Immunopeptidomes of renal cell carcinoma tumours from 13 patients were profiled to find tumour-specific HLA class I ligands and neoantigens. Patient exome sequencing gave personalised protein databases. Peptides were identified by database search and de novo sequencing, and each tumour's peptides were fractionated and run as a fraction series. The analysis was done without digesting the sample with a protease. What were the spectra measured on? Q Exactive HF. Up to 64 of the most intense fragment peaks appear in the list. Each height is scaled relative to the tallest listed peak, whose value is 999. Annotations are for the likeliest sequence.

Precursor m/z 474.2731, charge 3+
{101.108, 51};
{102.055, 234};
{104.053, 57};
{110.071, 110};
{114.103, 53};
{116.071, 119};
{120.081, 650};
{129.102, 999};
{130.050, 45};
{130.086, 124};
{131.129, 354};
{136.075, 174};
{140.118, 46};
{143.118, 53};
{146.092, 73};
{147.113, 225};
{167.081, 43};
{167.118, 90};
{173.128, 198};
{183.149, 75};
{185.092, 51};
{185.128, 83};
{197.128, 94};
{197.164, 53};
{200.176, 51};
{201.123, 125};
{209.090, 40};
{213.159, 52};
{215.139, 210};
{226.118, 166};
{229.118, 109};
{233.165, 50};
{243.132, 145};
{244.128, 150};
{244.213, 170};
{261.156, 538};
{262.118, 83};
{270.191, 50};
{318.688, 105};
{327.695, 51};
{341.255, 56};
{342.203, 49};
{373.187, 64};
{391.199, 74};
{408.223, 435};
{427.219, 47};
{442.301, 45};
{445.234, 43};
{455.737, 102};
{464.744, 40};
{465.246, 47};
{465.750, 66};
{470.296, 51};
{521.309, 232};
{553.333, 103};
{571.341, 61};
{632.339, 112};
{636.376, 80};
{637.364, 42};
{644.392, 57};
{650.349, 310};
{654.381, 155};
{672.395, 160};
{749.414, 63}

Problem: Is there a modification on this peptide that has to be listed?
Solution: None.

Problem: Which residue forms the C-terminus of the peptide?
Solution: Lysine, i.e. K.

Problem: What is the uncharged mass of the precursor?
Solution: 1419.797 Da, found by subtracting 1.00728 from the m/z and multiplying the difference by 3.

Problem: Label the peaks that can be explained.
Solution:
- a1, 101.108
- immonium E, 102.055
- immonium F, 120.081
- y1-H2O, 129.102
- y1-NH3, 130.086
- y1, 147.113
- internal TV-CO, 173.128
- a2, 200.176
- internal TV, 201.123
- internal VL, 213.159
- internal LE-CO, 215.139
- internal VE, 229.118
- internal LE, 243.132
- y2-NH3, 244.128
- y2, 261.156
- internal FN, 262.118
- b6-H2O^2+, 327.695
- b3, 341.255
- internal VLE, 342.203
- y3-NH3, 391.199
- y3, 408.223
- a4, 442.301
- b4, 470.296
- y4, 521.309
- b5-H2O, 553.333
- b5, 571.341
- y5-H2O, 632.339
- a6, 644.392
- y5, 650.349
- b6-H2O, 654.381
- b6, 672.395
- y6, 749.414

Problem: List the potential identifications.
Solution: {"KVLETTVEIFNK": "99%"}

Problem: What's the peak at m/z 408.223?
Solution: m/z 408.223 is due to y3, that is, the last 3 residues (FNK), charge 1+.